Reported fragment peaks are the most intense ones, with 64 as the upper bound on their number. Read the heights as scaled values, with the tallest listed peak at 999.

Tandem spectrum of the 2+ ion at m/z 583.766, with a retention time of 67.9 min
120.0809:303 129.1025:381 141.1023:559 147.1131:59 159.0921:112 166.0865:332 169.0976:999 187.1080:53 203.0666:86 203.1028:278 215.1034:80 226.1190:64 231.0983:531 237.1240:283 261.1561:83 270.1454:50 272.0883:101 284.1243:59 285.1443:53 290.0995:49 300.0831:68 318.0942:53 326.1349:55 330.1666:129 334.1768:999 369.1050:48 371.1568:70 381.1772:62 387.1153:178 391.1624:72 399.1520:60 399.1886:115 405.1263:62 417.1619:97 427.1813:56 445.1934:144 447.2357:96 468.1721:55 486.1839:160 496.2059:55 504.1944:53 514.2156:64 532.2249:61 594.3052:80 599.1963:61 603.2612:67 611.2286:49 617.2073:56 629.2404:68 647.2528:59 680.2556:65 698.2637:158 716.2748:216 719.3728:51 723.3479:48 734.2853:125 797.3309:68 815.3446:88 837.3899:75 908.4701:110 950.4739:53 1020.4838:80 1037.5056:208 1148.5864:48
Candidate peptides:
* TEVDSDSVPAF (0.99)
PTMs: none
Formula: C50H75N11O21
Theoretical neutral mass: 1165.5139 Da
Intensity explained: 66%
Bonds covered: 9 of 10
From protein: Cyclin-dependent kinase inhibitor 1C (CDKN1C, P49918)
Location: 80-90
Taxon: Homo sapiens
Order not fixed by the main ion series: T1-E2
Annotation: 120.0809 immonium F | 141.1023 internal PA-28 | 166.0865 y1 | 169.0976 internal PA | 187.1080 internal SV | 203.0666 internal DS | 203.1028 a2 | 215.1034 internal VD | 231.0983 b2 | 237.1240 y2 | 272.0883 internal SDS-18 | 290.0995 internal SDS | 300.0831 internal DSD-18 | 318.0942 internal DSD | 330.1666 b3 | 334.1768 y3 | 399.1886 internal DSVP | 405.1263 internal DSDS | 417.1619 internal VDSD | 427.1813 b4-18 | 445.1934 b4 | 514.2156 b5-18 | 532.2249 b5 | 629.2404 b6-18 | 647.2528 b6 | 716.2748 b7-18 | 734.2853 b7 | 815.3446 b8-18
Likely interfering peptide: KSINEFWNK (2+), giving 147.1131 y1 | 261.1561 y2 | 447.2357 y3 | 594.3052 y4 | 719.3728 b6 | 723.3479 y5 | 837.3899 y6 | 950.4739 y7 | 1037.5056 y8

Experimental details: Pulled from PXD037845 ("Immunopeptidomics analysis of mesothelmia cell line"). The sample material stems from Homo sapiens. Digestion protocol: none (no protease). Note that the instrument was Orbitrap Fusion.